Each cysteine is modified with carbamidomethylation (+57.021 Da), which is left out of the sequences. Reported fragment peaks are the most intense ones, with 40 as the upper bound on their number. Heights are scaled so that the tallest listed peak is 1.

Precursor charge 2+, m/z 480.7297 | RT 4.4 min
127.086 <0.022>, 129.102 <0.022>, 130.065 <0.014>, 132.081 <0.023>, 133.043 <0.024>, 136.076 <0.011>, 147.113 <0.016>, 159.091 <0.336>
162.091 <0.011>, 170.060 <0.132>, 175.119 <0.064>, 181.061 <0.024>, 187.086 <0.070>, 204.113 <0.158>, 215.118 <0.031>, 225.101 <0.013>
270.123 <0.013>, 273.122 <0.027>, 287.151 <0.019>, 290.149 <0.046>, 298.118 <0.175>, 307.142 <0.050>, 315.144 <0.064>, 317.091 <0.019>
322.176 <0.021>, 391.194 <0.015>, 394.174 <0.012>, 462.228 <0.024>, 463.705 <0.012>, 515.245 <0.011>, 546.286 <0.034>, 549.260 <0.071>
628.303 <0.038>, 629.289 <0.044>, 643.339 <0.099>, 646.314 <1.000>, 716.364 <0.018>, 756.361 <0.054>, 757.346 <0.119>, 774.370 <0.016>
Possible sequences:
* WQPSASER (99%)
Mods: none
Error: -1.3 ppm
Backbone bonds with an ion: 6 of 7
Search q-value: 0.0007
Neutral mass: 959.445 Da
Stretches of unproven order: S6-E7
Peak annotations:
159.091	Imm-W
175.119	y1
287.151	a2
298.118	b2-17
315.144	b2
391.194	y3
462.228	y4
549.260	y5
628.303	y6-18
629.289	y6-17
646.314	y6
756.361	y7-18
757.346	y7-17
774.370	y7

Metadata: The digesting enzyme was trypsin. Data acquired on Orbitrap Fusion Lumos.